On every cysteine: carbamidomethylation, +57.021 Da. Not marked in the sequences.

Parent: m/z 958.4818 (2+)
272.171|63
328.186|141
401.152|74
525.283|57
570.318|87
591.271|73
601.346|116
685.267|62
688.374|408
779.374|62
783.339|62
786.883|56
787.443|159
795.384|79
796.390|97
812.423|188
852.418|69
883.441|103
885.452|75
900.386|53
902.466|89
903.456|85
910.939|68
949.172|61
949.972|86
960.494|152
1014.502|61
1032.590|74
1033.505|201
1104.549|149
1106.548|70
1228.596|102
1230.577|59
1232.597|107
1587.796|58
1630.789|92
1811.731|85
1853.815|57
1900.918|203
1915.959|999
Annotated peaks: y5 601.346 | y6 +S 688.374 | y7 +V 787.443 | y8 +D 902.466 | y9 +M 1033.505 | y10 +A 1104.549 | y11 +Q 1232.597 | b3 +VDI 328.186 | b5 +LE 570.318 | b7 +NQ 812.423 | b8 +A 883.441 | b9 +M 1014.502 | b11 +DV 1228.596 | y8-NH3 885.452 | b7-NH3 795.384 | prec-NH3++ 949.972 | prec 1915.959
Proposed peptide: VDILENQAMDVSNQLAR (very high, 99%)
Mass error: +1.1 ppm

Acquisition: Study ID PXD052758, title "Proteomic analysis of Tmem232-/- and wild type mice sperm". Material from Mus musculus was analysed. The sample: material: sperm from caudal epididymis; time: 8 weeks old; multiplexed genotypes: Tmem232 knockout and wild type. Cleaved with trypsin. Acquired on timsTOF Pro. The software merged each recognised isotope cluster into one peak at charge 1.